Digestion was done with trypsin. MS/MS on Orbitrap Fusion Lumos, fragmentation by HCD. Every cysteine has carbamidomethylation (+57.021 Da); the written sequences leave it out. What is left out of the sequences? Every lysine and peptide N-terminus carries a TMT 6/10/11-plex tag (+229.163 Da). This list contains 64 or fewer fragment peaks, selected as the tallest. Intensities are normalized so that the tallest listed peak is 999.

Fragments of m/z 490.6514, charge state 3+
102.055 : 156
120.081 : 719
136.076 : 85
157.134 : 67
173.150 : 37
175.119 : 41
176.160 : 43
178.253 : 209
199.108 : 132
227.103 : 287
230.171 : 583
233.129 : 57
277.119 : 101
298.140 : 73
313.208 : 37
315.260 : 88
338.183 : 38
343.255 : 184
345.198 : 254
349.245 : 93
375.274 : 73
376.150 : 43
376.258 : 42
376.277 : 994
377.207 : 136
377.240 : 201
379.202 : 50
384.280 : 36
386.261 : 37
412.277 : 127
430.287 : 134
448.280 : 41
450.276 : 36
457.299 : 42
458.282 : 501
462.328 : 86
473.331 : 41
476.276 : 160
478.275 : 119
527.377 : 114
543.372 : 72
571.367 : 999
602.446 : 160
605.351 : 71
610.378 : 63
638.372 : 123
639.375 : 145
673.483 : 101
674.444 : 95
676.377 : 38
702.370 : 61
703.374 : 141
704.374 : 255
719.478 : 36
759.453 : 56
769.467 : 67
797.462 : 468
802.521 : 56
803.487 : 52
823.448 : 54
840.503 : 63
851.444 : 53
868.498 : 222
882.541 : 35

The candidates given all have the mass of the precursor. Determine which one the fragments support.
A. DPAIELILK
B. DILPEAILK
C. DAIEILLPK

B, that is, DILPEAILK.

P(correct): 0.99
Fragment assignments: immonium E 102.055 | internal-PE-CO 199.108 | internal-PE 227.103 | cleaved tag 230.171 | internal-PEA 298.140 | b1+ 345.198 | y1+ 376.277 | a2+ 430.287 | b2+ 458.282 | a3+ 543.372 | b3+ 571.367 | y3+ 602.446 | y4+ 673.483 | a5+ 769.467 | b5+ 797.462 | y5+ 802.521 | a6+ 840.503 | b6+ 868.498